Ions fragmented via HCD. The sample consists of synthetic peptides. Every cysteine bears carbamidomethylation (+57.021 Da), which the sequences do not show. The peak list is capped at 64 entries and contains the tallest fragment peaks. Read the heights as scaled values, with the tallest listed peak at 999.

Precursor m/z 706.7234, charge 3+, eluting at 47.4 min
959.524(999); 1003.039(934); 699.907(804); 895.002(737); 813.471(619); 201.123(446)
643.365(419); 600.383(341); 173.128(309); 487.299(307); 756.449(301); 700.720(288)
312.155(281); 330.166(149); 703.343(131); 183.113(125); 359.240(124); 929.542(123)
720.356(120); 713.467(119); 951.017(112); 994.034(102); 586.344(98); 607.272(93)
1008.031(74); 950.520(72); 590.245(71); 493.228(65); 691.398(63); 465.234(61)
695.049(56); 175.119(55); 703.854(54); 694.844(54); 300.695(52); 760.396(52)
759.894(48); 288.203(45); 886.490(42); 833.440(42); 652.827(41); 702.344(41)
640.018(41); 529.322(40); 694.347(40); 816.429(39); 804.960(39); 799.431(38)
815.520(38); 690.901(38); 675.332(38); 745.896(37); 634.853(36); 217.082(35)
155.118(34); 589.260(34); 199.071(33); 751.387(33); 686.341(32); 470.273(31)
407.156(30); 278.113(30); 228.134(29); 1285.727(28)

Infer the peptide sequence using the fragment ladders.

The precursor is at m/z 706.7234, its charge is 3+, and its neutral mass is 2117.148 Da.

y ladder (C-terminus first), start = water + proton (19.018):
y1 175.119: +156.101 = R
y2 288.203: +113.084 = L/I
y3 359.240: +71.037 = A
y4 487.299: +128.059 = Q
y5 600.383: +113.084 = L/I
y6 713.467: +113.084 = L/I
y8 929.542: +216.075 = perhaps D + T, or E + S (order unknown)
y 1285.727: +356.185 = unidentified residues
Intact peptide (MH+) less the final y ion: 832.43 = unidentified residues

b series | from N-terminus | start H+ (1.007):
b2 201.123: +200.116 = perhaps L/I + S, or T + V (order unknown)
b3 330.166: +129.043 = E
b4 493.228: +163.062 = Y
b5 607.272: +114.044 = N
b6 720.356: +113.084 = L/I
b7 833.440: +113.084 = L/I

Sequence with mass gaps: [200.116 Da]EYNLL[356.185 Da][216.075 Da]LLQALR. Leu and Ile weigh the same, so both are written L.

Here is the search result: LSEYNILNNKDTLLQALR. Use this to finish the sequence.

LS accounts for the 200.116 gap (calc. 200.116).
NNK accounts for the 356.185 gap (calc. 356.181).
DT accounts for the 216.075 gap (calc. 216.075).
Its calculated mass is 2117.148 Da, and the precursor gives 2117.148.

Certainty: confident, 99%
Fragment matches: 173.128 a2 | 175.119 y1 | 183.113 b2-H2O | 199.071 int(SE-H2O) | 201.123 b2 | 217.082 int(SE) | 228.134 int(NI) | 278.113 int(YN) | 288.203 y2 | 300.695 y5^2+ | 312.155 b3-H2O | 330.166 b3 | 359.240 y3 | 407.156 int(EYN) | 465.234 a4 | 470.273 y4-NH3 | 487.299 y4 | 493.228 b4 | 529.322 y9^2+ | 586.344 y10^2+ | 589.260 b5-H2O | 590.245 b5-NH3 | 600.383 y5 | 607.272 b5 | 634.853 y11-NH3^2+ | 640.018 y16^3+ | 643.365 y11^2+ | 652.827 b11^2+ | 690.901 y12-H2O^2+ | 691.398 y12-NH3^2+ | 694.347 b12-H2O^2+ | 694.844 b12-NH3^2+ | 699.907 y12^2+ | 700.720 prec-H2O^3+ | 702.344 b6-H2O | 713.467 y6 | 720.356 b6 | 751.387 b13-NH3^2+ | 756.449 y13^2+ | 759.894 b13^2+ | 760.396 b13^2+ 13C | 804.960 y14-NH3^2+ | 813.471 y14^2+ | 816.429 b14^2+ | 833.440 b7 | 886.490 y15-NH3^2+ | 895.002 y15^2+ | 929.542 y8 | 950.520 y16-H2O^2+ | 951.017 y16-NH3^2+ | 959.524 y16^2+ | 994.034 y17-H2O^2+ | 1003.039 y17^2+ | 1285.727 y11